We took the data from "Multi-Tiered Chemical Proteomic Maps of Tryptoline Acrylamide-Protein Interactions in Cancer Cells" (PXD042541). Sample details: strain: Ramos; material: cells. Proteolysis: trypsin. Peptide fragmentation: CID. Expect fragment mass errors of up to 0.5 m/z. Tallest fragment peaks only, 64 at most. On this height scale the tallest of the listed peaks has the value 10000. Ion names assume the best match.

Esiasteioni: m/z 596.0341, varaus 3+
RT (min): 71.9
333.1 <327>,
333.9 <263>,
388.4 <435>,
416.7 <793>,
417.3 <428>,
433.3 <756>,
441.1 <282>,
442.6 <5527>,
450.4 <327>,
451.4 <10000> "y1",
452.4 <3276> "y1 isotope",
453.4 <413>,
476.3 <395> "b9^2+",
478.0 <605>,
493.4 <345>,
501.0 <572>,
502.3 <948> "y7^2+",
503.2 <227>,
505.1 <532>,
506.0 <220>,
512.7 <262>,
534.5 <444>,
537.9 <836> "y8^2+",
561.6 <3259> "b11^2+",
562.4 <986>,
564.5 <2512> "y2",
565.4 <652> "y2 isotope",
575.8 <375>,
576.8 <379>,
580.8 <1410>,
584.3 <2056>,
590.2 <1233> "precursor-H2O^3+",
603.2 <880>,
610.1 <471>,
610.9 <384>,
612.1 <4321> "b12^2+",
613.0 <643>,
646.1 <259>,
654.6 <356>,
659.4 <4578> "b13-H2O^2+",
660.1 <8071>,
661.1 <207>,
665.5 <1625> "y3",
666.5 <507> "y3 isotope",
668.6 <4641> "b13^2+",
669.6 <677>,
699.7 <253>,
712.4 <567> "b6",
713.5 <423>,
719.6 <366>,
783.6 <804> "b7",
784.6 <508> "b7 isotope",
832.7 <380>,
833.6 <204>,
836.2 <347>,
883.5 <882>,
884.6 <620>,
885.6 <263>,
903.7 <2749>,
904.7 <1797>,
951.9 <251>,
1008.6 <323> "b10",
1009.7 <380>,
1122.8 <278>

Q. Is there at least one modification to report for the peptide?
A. Yes, the peptide carries a TMTpro tag on K14.

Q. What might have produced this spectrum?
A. {"REDLVVAPAGITLK(tmtpro)": 0.99}